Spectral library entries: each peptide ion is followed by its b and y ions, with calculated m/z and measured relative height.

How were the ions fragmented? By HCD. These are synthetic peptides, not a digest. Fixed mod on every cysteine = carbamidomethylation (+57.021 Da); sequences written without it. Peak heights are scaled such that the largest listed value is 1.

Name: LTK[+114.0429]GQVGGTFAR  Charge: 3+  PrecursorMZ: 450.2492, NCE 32
mz: 175.12, int: 0.090 <y1>;
mz: 215.14, int: 0.070 <b2>;
mz: 246.16, int: 0.100 <y2>;
mz: 247.64, int: 0.010 <y4(2+)>;
mz: 393.22, int: 0.250 <y3>;
mz: 457.28, int: 0.040 <b3>;
mz: 494.27, int: 0.100 <y4>;
mz: 514.30, int: 0.010 <b4>;
mz: 551.29, int: 0.290 <y5>;
mz: 552.30, int: 0.080 <b10(2+)>;
mz: 567.80, int: 0.020 <y10(2+)>;
mz: 608.32, int: 1.000 <y6>;
mz: 642.36, int: 0.150 <b5>;
mz: 707.38, int: 0.170 <y7>;
mz: 835.44, int: 0.020 <y8>;
mz: 892.46, int: 0.100 <y9>

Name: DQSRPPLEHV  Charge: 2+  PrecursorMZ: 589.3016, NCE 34
mz: 118.09, int: 0.030 <y1>;
mz: 244.09, int: 0.170 <b2>;
mz: 255.15, int: 0.960 <y2>;
mz: 292.64, int: 0.050 <b5(2+)>;
mz: 331.12, int: 0.020 <b3>;
mz: 341.17, int: 0.030 <b6(2+)>;
mz: 346.19, int: 0.020 <y6(2+)>;
mz: 384.19, int: 0.100 <y3>;
mz: 397.71, int: 0.020 <b7(2+)>;
mz: 424.24, int: 0.030 <y7(2+)>;
mz: 462.23, int: 0.060 <b8(2+)>;
mz: 467.76, int: 0.020 <y8(2+)>;
mz: 487.23, int: 0.380 <b4>;
mz: 497.27, int: 0.020 <y4>;
mz: 530.76, int: 0.430 <b9(2+)>;
mz: 531.79, int: 0.130 <y9(2+)>;
mz: 584.28, int: 0.030 <b5>;
mz: 594.32, int: 0.040 <y5>;
mz: 691.38, int: 0.200 <y6>;
mz: 794.42, int: 0.220 <b7>;
mz: 847.48, int: 0.020 <y7>;
mz: 923.46, int: 1.000 <b8>;
mz: 934.51, int: 0.070 <y8>;
mz: 1060.52, int: 0.020 <b9>

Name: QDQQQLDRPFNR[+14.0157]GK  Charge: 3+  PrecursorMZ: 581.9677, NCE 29
mz: 244.09, int: 0.320 <b2>;
mz: 372.15, int: 0.080 <b3>;
mz: 444.76, int: 0.440 <y7(2+)>;
mz: 502.28, int: 0.540 <y8(2+)>;
mz: 558.82, int: 0.980 <y9(2+)>;
mz: 622.85, int: 1.000 <y10(2+)>;
mz: 686.88, int: 0.710 <y11(2+)>;
mz: 732.42, int: 0.110 <y6>;
mz: 750.91, int: 0.690 <y12(2+)>;
mz: 808.42, int: 0.330 <y13(2+)>

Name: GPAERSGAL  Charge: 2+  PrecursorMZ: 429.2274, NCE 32
mz: 132.10, int: 0.270 <y1>;
mz: 155.08, int: 0.190 <b2>;
mz: 203.14, int: 0.060 <y2>;
mz: 226.12, int: 0.050 <b3>;
mz: 299.65, int: 0.030 <b6(2+)>;
mz: 355.16, int: 0.010 <b4>;
mz: 363.68, int: 0.020 <b8(2+)>;
mz: 400.72, int: 0.230 <y8(2+)>;
mz: 503.29, int: 0.080 <y5>;
mz: 511.26, int: 0.040 <b5>;
mz: 598.29, int: 0.030 <b6>;
mz: 632.34, int: 0.240 <y6>;
mz: 655.32, int: 0.120 <b7>;
mz: 703.37, int: 1.000 <y7>;
mz: 726.35, int: 0.310 <b8>;
mz: 800.43, int: 0.030 <y8>

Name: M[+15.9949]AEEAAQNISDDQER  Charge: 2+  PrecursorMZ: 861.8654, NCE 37
mz: 175.12, int: 0.530 <y1>;
mz: 219.08, int: 0.880 <b2>;
mz: 348.12, int: 0.640 <b3>;
mz: 432.22, int: 1.000 <y3>;
mz: 477.16, int: 0.280 <b4>;
mz: 547.25, int: 0.650 <y4>;
mz: 749.31, int: 0.570 <y6>;
mz: 862.39, int: 0.200 <y7>;
mz: 976.43, int: 0.320 <y8>;
mz: 1104.49, int: 0.240 <y9>;
mz: 1175.53, int: 0.710 <y10>;
mz: 1246.57, int: 0.300 <y11>;
mz: 1375.61, int: 0.350 <y12>;
mz: 1504.65, int: 0.180 <y13>

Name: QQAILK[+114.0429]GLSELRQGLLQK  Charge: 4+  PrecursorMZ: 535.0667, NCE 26
mz: 147.11, int: 0.020 <y1>;
mz: 257.12, int: 0.030 <b2>;
mz: 328.16, int: 0.030 <b3>;
mz: 391.23, int: 0.010 <y10(3+)>;
mz: 398.74, int: 0.050 <b6(2+)>;
mz: 428.93, int: 0.010 <y11(3+)>;
mz: 441.25, int: 0.070 <b4>;
mz: 478.31, int: 0.080 <y8(2+)>;
mz: 483.79, int: 0.010 <b8(2+)>;
mz: 528.65, int: 0.400 <y13(3+)>;
mz: 542.83, int: 0.060 <y9(2+)>;
mz: 554.33, int: 0.080 <b5>;
mz: 566.34, int: 0.280 <y14(3+)>;
mz: 586.34, int: 0.440 <y10(2+)>;
mz: 604.04, int: 0.050 <y15(3+)>;
mz: 627.71, int: 0.100 <y16(3+)>;
mz: 642.89, int: 0.170 <y11(2+)>;
mz: 664.38, int: 0.010 <b17(3+)>;
mz: 670.40, int: 0.010 <y17(3+)>;
mz: 671.40, int: 1.000 <y12(2+)>;
mz: 792.47, int: 0.080 <y13(2+)>;
mz: 849.01, int: 0.030 <y14(2+)>

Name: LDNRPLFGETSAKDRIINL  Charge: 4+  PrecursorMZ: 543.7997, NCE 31
mz: 132.10, int: 0.073 <y1>;
mz: 229.12, int: 0.134 <b2>;
mz: 246.14, int: 0.073 <y2>;
mz: 250.13, int: 0.024 <b4(2+)>;
mz: 298.66, int: 0.037 <b5(2+)>;
mz: 355.20, int: 0.037 <b6(2+)>;
mz: 428.74, int: 0.024 <b7(2+)>;
mz: 436.27, int: 0.024 <y7(2+)>;
mz: 471.79, int: 0.024 <y8(2+)>;
mz: 499.26, int: 0.049 <b4>;
mz: 515.31, int: 0.037 <y9(2+)>;
mz: 565.83, int: 0.122 <y10(2+)>;
mz: 567.63, int: 0.037 <b15(3+)>;
mz: 596.32, int: 0.049 <b5>;
mz: 605.32, int: 0.122 <b16(3+)>;
mz: 610.68, int: 0.024 <y16(3+)>;
mz: 628.41, int: 0.024 <y5>;
mz: 630.35, int: 0.024 <y11(2+)>;
mz: 643.02, int: 0.073 <b17(3+)>;
mz: 648.69, int: 0.573 <y17(3+)>;
mz: 658.86, int: 0.256 <y12(2+)>;
mz: 681.03, int: 0.098 <b18(3+)>;
mz: 687.04, int: 1.000 <y18(3+)>;
mz: 709.40, int: 0.098 <b6>;
mz: 732.40, int: 0.134 <y13(2+)>;
mz: 743.44, int: 0.073 <y6>;
mz: 837.46, int: 0.037 <y15(2+)>;
mz: 850.94, int: 0.024 <b15(2+)>;
mz: 856.47, int: 0.012 <b7>;
mz: 871.54, int: 0.049 <y7>;
mz: 907.48, int: 0.037 <b16(2+)>;
mz: 942.57, int: 0.037 <y8>;
mz: 1029.61, int: 0.037 <y9>;
mz: 1130.65, int: 0.012 <y10>

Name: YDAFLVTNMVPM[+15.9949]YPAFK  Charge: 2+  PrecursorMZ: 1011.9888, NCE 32
mz: 147.11, int: 0.040 <y1>;
mz: 279.10, int: 0.360 <b2>;
mz: 294.18, int: 0.100 <y2>;
mz: 350.13, int: 0.520 <b3>;
mz: 365.22, int: 0.020 <y3>;
mz: 462.27, int: 0.750 <y4>;
mz: 497.20, int: 0.150 <b4>;
mz: 610.29, int: 0.130 <b5>;
mz: 625.33, int: 0.180 <y5>;
mz: 709.36, int: 0.040 <b6>;
mz: 772.37, int: 0.040 <y6>;
mz: 869.42, int: 1.000 <y7>;
mz: 924.45, int: 0.020 <b8>;
mz: 968.49, int: 0.130 <y8>;
mz: 1055.49, int: 0.060 <b9>;
mz: 1099.53, int: 0.080 <y9>;
mz: 1213.57, int: 0.080 <y10>;
mz: 1251.61, int: 0.130 <b11>;
mz: 1314.62, int: 0.220 <y11>;
mz: 1413.69, int: 0.080 <y12>;
mz: 1526.77, int: 0.030 <y13>

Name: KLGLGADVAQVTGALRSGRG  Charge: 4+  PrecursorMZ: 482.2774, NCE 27
mz: 242.19, int: 0.010 <b2>;
mz: 292.17, int: 0.020 <y9(3+)>;
mz: 325.19, int: 0.010 <y10(3+)>;
mz: 328.19, int: 0.030 <b7(2+)>;
mz: 367.88, int: 0.030 <y11(3+)>;
mz: 377.73, int: 0.040 <b8(2+)>;
mz: 387.22, int: 0.160 <y8(2+)>;
mz: 391.55, int: 0.030 <y12(3+)>;
mz: 412.29, int: 0.020 <b4>;
mz: 413.25, int: 0.030 <b9(2+)>;
mz: 437.75, int: 0.700 <y9(2+)>;
mz: 469.31, int: 0.020 <b5>;
mz: 477.27, int: 0.020 <b10(2+)>;
mz: 487.28, int: 0.880 <y10(2+)>;
mz: 540.35, int: 0.050 <b6>;
mz: 543.30, int: 0.100 <y17(3+)>;
mz: 551.31, int: 1.000 <y11(2+)>;
mz: 586.83, int: 0.540 <y12(2+)>;
mz: 636.36, int: 0.040 <y13(2+)>;
mz: 641.36, int: 0.020 <b14(2+)>;
mz: 655.38, int: 0.390 <b7>;
mz: 693.88, int: 0.020 <y14(2+)>;
mz: 754.45, int: 0.260 <b8>;
mz: 825.48, int: 0.100 <b9>;
mz: 953.54, int: 0.070 <b10>

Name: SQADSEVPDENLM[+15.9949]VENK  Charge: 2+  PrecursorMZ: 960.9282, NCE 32
mz: 216.10, int: 0.290 <b2>;
mz: 261.16, int: 0.060 <y2>;
mz: 287.14, int: 0.110 <b3>;
mz: 390.20, int: 0.060 <y3>;
mz: 402.16, int: 0.140 <b4>;
mz: 489.19, int: 0.050 <b5>;
mz: 489.27, int: 0.060 <y4>;
mz: 602.78, int: 0.020 <y10(2+)>;
mz: 618.24, int: 0.160 <b6>;
mz: 636.30, int: 0.080 <y5>;
mz: 717.30, int: 0.150 <b7>;
mz: 749.39, int: 0.040 <y6>;
mz: 863.43, int: 0.050 <y7>;
mz: 992.47, int: 0.050 <y8>;
mz: 1058.43, int: 0.030 <b10>;
mz: 1107.50, int: 0.030 <y9>;
mz: 1204.55, int: 1.000 <y10>;
mz: 1303.62, int: 0.120 <y11>;
mz: 1432.66, int: 0.030 <y12>;
mz: 1519.69, int: 0.030 <y13>;
mz: 1634.72, int: 0.020 <y14>

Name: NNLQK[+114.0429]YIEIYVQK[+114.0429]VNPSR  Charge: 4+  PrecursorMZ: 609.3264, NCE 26
mz: 175.12, int: 0.060 <y1>;
mz: 180.11, int: 0.040 <y3(2+)>;
mz: 229.09, int: 0.320 <b2>;
mz: 237.13, int: 0.030 <y4(2+)>;
mz: 262.15, int: 0.030 <y2>;
mz: 342.18, int: 0.190 <b3>;
mz: 359.20, int: 0.630 <y3>;
mz: 402.22, int: 0.030 <y9(3+)>;
mz: 407.73, int: 0.080 <y6(2+)>;
mz: 438.22, int: 0.120 <b6(2+)>;
mz: 439.91, int: 0.020 <y10(3+)>;
mz: 471.76, int: 0.230 <y7(2+)>;
mz: 473.25, int: 0.750 <y4>;
mz: 494.76, int: 0.110 <b7(2+)>;
mz: 520.62, int: 0.070 <y12(3+)>;
mz: 521.29, int: 0.390 <y8(2+)>;
mz: 559.29, int: 0.150 <b8(2+)>;
mz: 572.32, int: 0.380 <y5>;
mz: 602.83, int: 0.920 <y9(2+)>;
mz: 615.83, int: 0.100 <b9(2+)>;
mz: 655.69, int: 0.110 <y14(3+)>;
mz: 659.37, int: 0.620 <y10(2+)>;
mz: 692.70, int: 0.180 <b15(3+)>;
mz: 697.36, int: 0.060 <b10(2+)>;
mz: 698.38, int: 0.150 <y15(3+)>;
mz: 712.37, int: 0.120 <b5>;
mz: 723.89, int: 1.000 <y11(2+)>;
mz: 736.07, int: 0.300 <y16(3+)>;
mz: 774.09, int: 0.070 <y17(3+)>;
mz: 780.43, int: 0.330 <y12(2+)>;
mz: 810.92, int: 0.080 <b12(2+)>;
mz: 814.45, int: 0.260 <y6>;
mz: 861.96, int: 0.110 <y13(2+)>;
mz: 875.44, int: 0.410 <b6>;
mz: 942.51, int: 0.310 <y7>;
mz: 983.03, int: 0.040 <y14(2+)>;
mz: 988.52, int: 0.100 <b7>;
mz: 1041.58, int: 0.140 <y8>;
mz: 1117.56, int: 0.190 <b8>;
mz: 1204.64, int: 0.060 <y9>;
mz: 1230.65, int: 0.040 <b9>

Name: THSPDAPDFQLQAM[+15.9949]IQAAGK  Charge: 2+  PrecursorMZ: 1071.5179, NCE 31
mz: 147.11, int: 0.035 <y1>;
mz: 204.13, int: 0.140 <y2>;
mz: 239.11, int: 1.000 <b2>;
mz: 275.17, int: 0.233 <y3>;
mz: 326.15, int: 1.000 <b3>;
mz: 346.21, int: 0.256 <y4>;
mz: 474.27, int: 0.186 <y5>;
mz: 538.23, int: 0.116 <b5>;
mz: 587.35, int: 0.116 <y6>;
mz: 609.26, int: 0.314 <b6>;
mz: 734.39, int: 0.081 <y7>;
mz: 767.39, int: 0.047 <y14(2+)>;
mz: 805.42, int: 0.116 <y8>;
mz: 821.34, int: 0.140 <b8>;
mz: 908.95, int: 0.128 <y17(2+)>;
mz: 933.48, int: 0.047 <y9>;
mz: 952.46, int: 0.163 <y18(2+)>;
mz: 1046.57, int: 0.140 <y10>;
mz: 1096.47, int: 0.081 <b10>;
mz: 1209.55, int: 0.058 <b11>;
mz: 1321.69, int: 0.058 <y12>;
mz: 1337.61, int: 0.058 <b12>;
mz: 1533.77, int: 0.163 <y14>

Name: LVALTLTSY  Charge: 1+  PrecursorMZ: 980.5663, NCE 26
mz: 182.08, int: 0.024 <y1>;
mz: 213.16, int: 0.094 <b2>;
mz: 269.11, int: 0.059 <y2>;
mz: 284.20, int: 0.447 <b3>;
mz: 370.16, int: 0.200 <y3>;
mz: 397.28, int: 0.294 <b4>;
mz: 483.24, int: 0.106 <y4>;
mz: 498.33, int: 1.000 <b5>;
mz: 584.29, int: 0.247 <y5>;
mz: 611.41, int: 0.670 <b6>;
mz: 697.38, int: 0.141 <y6>;
mz: 712.46, int: 0.471 <b7>;
mz: 768.41, int: 0.118 <y7>;
mz: 799.49, int: 0.165 <b8>